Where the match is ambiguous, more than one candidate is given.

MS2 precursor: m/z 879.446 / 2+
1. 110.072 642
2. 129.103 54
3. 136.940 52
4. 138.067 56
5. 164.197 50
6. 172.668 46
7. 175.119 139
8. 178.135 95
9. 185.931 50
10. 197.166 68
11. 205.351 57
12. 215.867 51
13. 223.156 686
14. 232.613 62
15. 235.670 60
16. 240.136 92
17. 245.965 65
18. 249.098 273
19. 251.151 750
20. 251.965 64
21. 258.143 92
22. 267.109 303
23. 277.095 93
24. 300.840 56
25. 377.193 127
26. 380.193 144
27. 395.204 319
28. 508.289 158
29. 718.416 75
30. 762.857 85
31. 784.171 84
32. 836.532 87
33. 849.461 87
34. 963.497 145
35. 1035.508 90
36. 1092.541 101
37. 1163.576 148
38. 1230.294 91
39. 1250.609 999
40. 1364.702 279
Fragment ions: 175.119 y1 | 718.416 y6 | 849.461 y7 | 963.497 y8 | 1092.541 y9 | 1163.576 y10 | 1250.609 y11 | 258.143 b2 | 395.204 b3 | 508.289 b4 | 240.136 b2-H2O | 377.193 b3-H2O | 223.156 int HI-CO | 249.098 int EH-H2O | 251.151 int HI | 267.109 int EH | 380.193 int EHI | 110.072 Imm-H
Candidate: KEHISAENMSLETLR
Assignment confidence: confident, 99%
Lower-ranked matches: -
Modifications: none | Matched intensity: 76% | Bonds covered: 9 of 14 | Protein: DNA repair protein XRCC4 (XRCC4, Q13426) | Position in protein: 311-325 | Species: Homo sapiens | Order not shown by the fragments: K1-E2, S10-L14

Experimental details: Organism(s): Homo sapiens. Enzyme used for proteolysis: trypsin. Fragmentation technique: HCD.